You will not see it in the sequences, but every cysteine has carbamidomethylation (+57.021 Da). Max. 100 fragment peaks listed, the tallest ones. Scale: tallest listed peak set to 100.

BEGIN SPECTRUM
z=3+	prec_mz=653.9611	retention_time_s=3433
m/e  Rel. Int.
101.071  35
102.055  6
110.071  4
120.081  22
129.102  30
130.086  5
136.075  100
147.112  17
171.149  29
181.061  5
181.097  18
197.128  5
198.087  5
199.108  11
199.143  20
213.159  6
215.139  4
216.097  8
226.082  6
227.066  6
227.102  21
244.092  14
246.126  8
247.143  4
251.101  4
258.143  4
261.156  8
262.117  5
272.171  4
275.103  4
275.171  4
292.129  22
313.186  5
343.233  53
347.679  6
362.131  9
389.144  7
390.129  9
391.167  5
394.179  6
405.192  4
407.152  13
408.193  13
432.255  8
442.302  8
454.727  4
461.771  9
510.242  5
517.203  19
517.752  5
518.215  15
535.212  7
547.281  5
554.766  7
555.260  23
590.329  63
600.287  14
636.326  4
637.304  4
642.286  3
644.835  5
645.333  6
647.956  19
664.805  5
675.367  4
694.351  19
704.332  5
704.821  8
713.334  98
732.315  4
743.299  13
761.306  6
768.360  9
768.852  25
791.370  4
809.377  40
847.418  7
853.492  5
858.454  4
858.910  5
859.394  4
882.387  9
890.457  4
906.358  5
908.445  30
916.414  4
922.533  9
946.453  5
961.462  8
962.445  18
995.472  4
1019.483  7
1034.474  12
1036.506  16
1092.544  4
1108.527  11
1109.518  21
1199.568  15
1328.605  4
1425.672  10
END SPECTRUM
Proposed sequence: QDYQPEYQVDFDREK
P(correct): 99%
PTMs: none; Chemical formula: C86H122N22O31; Share of listed intensity explained: 59%; Cleavages seen: 13 of 14
Interpreted peaks:
a_1	101.07
Imm-E	102.06
Imm-F	120.08
y_1-H2O	129.10
y_1-NH3	130.09
Imm-Y	136.08
y_1	147.11
internal PE-CO	199.11
a_2	216.10
b_2-H2O	226.08
b_2-NH3	227.07
internal PE	227.10
b_2	244.09
y_2-H2O	258.14
internal YQ	292.13
y_5++	347.68
b_3-H2O	389.14
b_3-NH3	390.13
y_6++	405.19
b_3	407.15
y_3	432.26
y_7++	454.73
y_8-NH3++	510.24
b_4-H2O	517.20
b_4	535.21
y_4	547.28
y_9++	600.29
precursor-H2O+++	647.96
y_10++	664.81
y_5	694.35
y_11-H2O++	704.33
y_11-NH3++	704.82
y_11++	713.33
internal PEYQVD	732.32
b_6-H2O	743.30
b_6	761.31
y_12-H2O++	768.36
y_12-NH3++	768.85
y_6-H2O	791.37
y_6	809.38
b_7-H2O	906.36
y_7	908.45
y_14++	916.41
y_8-NH3	1019.48
y_8	1036.51
y_9	1199.57
y_10	1328.61
y_11	1425.67

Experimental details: The peptides result from digestion with trypsin. Note that the data were acquired on Orbitrap Exploris 480 with HCD fragmentation.